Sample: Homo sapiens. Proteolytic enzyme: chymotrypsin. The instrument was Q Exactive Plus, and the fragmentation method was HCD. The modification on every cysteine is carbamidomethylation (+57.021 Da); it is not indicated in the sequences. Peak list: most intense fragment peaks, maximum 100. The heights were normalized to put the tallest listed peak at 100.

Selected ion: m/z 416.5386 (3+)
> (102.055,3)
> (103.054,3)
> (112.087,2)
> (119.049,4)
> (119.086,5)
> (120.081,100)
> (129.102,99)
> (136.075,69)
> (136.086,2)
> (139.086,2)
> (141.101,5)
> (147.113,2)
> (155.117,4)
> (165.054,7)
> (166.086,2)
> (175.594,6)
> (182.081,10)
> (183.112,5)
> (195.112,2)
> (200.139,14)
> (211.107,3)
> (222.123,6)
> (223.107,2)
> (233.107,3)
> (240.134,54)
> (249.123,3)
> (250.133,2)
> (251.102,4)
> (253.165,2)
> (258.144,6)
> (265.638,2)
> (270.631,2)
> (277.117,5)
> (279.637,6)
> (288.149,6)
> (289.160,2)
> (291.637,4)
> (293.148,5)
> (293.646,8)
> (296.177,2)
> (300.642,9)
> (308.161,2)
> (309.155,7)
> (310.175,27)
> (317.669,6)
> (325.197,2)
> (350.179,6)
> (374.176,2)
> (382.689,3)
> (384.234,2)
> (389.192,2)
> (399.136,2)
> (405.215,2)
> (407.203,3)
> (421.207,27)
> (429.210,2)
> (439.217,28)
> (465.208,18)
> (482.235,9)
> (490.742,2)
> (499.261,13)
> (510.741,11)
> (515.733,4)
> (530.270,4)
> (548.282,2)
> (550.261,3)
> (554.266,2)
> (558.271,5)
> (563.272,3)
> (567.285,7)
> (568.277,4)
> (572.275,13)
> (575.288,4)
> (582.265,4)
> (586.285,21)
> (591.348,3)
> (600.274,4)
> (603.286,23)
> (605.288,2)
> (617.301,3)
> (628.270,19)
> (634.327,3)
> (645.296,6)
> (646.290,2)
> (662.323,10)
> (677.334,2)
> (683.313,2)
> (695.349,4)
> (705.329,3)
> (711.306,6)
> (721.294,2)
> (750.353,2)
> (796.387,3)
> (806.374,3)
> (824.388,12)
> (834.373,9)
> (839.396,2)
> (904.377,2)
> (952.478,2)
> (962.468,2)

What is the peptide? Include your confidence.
{"NLRDYFEKY": "99%"}

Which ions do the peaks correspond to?
- E immonium, 102.055
- R-NH3 immonium, 112.087
- F immonium, 120.081
- Y immonium, 136.075
- y(1), 182.081
- a(2), 200.139
- b(2)-NH3, 211.107
- int EK-H2O, 240.134
- int FE-CO, 249.123
- b(4)++, 250.133
- int EK, 258.144
- int FE, 277.117
- y(2)-NH3, 293.148
- y(4)++, 293.646
- y(2), 310.175
- b(3), 384.234
- int FEK, 405.215
- y(3)-H2O, 421.207
- y(3), 439.217
- b(4)-NH3, 482.235
- b(4), 499.261
- y(7)++, 510.741
- int LRDY, 548.282
- y(8)++, 567.285
- y(4)-H2O, 568.277
- int RDYF, 582.265
- y(4), 586.285
- a(5), 634.327
- b(5)-NH3, 645.296
- b(5), 662.323

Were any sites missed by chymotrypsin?
Yes; the enzyme missed 3, after L2, Y5 and F6.